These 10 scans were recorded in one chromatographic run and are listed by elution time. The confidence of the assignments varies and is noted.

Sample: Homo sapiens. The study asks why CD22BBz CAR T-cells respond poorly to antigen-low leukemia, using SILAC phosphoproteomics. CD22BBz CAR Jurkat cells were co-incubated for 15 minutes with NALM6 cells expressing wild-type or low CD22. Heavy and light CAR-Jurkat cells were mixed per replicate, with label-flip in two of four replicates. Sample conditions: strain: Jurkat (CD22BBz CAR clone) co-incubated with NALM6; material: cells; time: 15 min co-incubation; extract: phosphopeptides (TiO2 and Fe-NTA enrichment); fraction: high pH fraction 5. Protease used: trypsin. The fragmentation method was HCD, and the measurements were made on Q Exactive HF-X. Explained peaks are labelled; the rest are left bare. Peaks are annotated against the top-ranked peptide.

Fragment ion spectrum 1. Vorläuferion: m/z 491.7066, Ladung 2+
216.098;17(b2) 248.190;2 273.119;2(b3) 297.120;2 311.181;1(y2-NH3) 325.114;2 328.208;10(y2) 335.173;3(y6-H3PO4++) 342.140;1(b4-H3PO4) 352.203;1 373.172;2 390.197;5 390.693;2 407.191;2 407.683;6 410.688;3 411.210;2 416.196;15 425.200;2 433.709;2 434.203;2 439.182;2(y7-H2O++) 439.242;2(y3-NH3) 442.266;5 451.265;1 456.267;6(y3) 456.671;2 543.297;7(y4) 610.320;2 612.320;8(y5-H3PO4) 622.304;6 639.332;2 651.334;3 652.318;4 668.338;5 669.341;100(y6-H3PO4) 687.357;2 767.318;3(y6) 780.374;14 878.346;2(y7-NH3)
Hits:
- SQGS(ph)SQFR(+6) [high, 99%]
Bond coverage: 5 of 7; From protein: Serine/threonine-protein phosphatase 2A 56 kDa regulatory subunit alpha isoform (PPP2R5A, Q15172)

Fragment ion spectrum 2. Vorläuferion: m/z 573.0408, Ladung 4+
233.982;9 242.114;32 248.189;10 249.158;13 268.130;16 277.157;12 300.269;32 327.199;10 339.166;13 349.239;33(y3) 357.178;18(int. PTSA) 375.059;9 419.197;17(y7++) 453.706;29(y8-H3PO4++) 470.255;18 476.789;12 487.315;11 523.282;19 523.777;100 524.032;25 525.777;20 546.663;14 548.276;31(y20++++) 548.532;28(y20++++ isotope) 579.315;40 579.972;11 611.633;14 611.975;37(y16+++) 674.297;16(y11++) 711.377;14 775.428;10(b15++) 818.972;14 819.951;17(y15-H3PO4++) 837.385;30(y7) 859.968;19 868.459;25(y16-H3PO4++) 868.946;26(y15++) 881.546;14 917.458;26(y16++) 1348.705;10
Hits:
- VPTSAPSLGK(+4)PNK(+4)S(ph)PHSS(ph)PTK(+4) [medium, 65%]
- VPTSAPSLGK(+4)PNK(+4)S(ph)PHS(ph)SPTK(+4) [very low, 10%]
- other [very low, 25%]
The fragments leave the site open.

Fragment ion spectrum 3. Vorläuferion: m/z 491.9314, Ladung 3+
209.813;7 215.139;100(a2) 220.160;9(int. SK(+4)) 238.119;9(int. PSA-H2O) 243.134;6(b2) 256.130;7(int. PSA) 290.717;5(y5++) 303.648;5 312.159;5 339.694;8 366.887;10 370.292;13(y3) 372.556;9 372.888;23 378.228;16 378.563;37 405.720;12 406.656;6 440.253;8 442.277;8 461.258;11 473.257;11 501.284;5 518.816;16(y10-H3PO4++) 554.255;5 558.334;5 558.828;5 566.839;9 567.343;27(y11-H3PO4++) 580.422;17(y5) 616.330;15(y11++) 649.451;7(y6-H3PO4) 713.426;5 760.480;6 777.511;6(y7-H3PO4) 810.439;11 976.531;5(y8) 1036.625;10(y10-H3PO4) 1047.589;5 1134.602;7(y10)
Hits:
- EIPSATQS(ph)PISK(+4)K(+4) [fairly high, 95%]
Bond coverage: 5 of 12; From protein: Myb-binding protein 1A (MYBBP1A, Q9BQG0)

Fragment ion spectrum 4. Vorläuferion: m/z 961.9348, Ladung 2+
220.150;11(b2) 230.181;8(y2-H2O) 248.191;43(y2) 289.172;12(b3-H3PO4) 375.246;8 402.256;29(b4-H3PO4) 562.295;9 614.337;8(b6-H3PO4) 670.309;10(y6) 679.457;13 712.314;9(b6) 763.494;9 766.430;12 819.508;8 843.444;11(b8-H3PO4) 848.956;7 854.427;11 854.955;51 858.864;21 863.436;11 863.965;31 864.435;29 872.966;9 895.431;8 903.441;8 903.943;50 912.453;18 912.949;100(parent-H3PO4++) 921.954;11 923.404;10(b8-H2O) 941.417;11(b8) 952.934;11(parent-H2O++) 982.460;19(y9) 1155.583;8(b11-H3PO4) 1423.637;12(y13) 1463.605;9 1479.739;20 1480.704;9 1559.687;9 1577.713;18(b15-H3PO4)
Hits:
- R(+6)GS(ph)LPDTQPSQGPST(ph)PK(+4) [medium, 80%]
- R(+6)GS(ph)LPDTQPSQGPS(ph)TPK(+4) [very low, 10%]
The fragments leave the site open.
From protein: Kinesin-like protein KIF18B (KIF18B, Q86Y91)

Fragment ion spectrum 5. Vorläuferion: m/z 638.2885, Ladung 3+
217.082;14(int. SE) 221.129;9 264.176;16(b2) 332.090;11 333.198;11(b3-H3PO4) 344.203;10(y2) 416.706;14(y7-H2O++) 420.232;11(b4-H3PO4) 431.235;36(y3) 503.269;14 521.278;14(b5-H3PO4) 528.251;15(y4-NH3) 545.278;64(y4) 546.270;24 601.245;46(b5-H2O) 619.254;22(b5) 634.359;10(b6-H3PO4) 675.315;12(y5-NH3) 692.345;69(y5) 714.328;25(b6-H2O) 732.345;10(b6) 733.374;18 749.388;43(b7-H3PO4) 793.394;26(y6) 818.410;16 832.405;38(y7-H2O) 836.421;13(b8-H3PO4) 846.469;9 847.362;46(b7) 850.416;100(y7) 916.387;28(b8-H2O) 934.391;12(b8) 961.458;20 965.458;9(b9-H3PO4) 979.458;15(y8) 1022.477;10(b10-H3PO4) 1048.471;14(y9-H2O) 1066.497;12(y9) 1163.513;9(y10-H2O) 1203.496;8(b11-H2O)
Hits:
- R(+6)TS(ph)STLDSEGTFNSYR(+6) [medium, 80%]
- R(+6)TSS(ph)TLDSEGTFNSYR(+6) [very low, 10%]
- R(+6)T(ph)SSTLDSEGTFNSYR(+6) [very low, 5%]
The fragments leave the site open.
From protein: TBC1 domain family member 5 (TBC1D5, Q92609)

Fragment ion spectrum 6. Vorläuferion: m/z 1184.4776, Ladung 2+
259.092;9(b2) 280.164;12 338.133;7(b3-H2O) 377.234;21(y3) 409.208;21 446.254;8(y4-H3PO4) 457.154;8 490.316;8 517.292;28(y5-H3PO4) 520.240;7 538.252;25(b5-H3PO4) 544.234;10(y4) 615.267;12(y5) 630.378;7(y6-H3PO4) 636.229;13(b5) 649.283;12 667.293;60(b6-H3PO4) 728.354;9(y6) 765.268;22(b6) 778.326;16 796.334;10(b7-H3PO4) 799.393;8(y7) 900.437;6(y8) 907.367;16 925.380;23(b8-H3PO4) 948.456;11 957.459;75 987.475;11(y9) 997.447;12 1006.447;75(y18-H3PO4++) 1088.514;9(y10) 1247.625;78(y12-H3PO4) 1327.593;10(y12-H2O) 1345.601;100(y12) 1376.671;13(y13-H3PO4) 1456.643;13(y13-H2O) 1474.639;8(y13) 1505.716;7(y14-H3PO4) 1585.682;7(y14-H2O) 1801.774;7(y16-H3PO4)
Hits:
- EEPLS(ph)EEEPC(cam)TSTAIAS(ph)PEK(+4) [high, 99%]
Bond coverage: 13 of 19; From protein: Nucleolar protein 58 (NOP58, Q9Y2X3)

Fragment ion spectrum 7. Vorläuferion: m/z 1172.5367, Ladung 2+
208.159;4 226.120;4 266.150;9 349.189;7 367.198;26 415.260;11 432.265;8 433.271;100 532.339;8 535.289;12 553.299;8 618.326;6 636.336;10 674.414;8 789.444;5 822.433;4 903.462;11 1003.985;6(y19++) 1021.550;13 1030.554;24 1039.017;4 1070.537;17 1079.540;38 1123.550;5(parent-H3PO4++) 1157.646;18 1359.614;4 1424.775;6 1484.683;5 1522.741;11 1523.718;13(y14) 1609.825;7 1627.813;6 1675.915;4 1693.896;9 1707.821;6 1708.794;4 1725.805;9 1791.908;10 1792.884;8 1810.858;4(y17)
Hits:
- GLS(ph)PVSTVSTGEDSMVHNVSEK(+4) [low, 50%]
- other [low, 50%]

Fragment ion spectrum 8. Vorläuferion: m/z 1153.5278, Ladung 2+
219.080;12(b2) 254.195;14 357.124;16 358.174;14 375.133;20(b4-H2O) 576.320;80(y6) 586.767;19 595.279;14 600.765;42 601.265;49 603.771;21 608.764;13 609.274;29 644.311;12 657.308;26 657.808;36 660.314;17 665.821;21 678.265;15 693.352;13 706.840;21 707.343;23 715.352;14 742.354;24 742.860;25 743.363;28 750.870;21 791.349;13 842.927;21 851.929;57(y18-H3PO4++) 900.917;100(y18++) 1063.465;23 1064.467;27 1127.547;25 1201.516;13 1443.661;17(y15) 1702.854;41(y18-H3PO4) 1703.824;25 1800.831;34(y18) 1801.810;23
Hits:
- SMSSIPPYPASSLASSS(ph)PPGSGR(+6) [very low, 25%]
- SMSSIPPYPASSLAS(ph)SSPPGSGR(+6) [very low, 20%]
- SMSSIPPYPASSLASS(ph)SPPGSGR(+6) [very low, 10%]
- other [low, 45%]
The fragments leave the site open.

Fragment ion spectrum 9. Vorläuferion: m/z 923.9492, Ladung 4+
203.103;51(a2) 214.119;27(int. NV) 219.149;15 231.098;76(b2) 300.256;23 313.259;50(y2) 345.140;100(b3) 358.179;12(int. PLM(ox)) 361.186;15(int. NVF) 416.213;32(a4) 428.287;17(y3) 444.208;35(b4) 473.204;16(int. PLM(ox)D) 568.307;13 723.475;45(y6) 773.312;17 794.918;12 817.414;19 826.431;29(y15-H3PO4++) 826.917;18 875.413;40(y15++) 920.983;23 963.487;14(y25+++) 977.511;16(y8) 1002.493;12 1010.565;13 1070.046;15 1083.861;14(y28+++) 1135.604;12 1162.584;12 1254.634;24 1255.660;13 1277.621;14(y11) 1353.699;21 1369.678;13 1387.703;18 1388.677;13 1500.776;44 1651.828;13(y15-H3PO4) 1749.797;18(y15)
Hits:
- TENVFVDEPLIHATTYIPLM(ox)DNADSS(ph)PVVDK(+4)R(+6) [medium, 75%]
- TENVFVDEPLIHATTYIPLM(ox)DNADS(ph)SPVVDK(+4)R(+6) [very low, 15%]
The fragments leave the site open.
From protein: Kinectin (KTN1, Q86UP2)

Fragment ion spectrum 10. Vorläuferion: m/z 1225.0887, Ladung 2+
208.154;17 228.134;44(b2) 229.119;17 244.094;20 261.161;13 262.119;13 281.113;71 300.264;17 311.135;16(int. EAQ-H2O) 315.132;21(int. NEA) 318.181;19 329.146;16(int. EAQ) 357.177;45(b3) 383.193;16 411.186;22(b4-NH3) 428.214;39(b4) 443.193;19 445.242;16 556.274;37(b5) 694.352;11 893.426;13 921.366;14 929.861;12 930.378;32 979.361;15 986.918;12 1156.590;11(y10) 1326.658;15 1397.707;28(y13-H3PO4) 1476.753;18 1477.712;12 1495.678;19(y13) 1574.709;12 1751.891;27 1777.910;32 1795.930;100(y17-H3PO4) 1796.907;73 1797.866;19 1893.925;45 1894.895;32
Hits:
- LNEAQPSTIATS(ph)MR(+6)DSLIDSLT [low, 60%]
- LNEAQPSTIATSMR(+6)DS(ph)LIDSLT [very low, 10%]
- LNEAQPSTIAT(ph)SMR(+6)DSLIDSLT [very low, 10%]
- LNEAQPSTIATSMR(+6)DSLIDS(ph)LT [very low, 10%]
The fragments leave the site open.
From protein: Eukaryotic translation initiation factor 6 (EIF6, P56537)